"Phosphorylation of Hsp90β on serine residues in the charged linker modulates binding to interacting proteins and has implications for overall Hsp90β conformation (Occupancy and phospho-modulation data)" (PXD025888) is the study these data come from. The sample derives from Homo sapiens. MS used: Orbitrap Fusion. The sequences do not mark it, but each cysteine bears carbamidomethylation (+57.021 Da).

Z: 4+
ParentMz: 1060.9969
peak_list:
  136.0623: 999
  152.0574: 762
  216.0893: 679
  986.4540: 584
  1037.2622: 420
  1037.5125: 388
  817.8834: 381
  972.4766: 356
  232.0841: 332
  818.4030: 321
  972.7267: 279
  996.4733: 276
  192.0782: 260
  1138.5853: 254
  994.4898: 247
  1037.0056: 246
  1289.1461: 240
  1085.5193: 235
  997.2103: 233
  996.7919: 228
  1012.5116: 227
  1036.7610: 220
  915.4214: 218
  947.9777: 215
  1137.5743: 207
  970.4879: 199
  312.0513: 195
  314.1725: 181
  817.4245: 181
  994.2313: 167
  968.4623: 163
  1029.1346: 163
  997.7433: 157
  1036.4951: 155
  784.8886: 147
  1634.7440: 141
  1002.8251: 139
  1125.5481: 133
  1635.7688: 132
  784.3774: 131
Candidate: not identified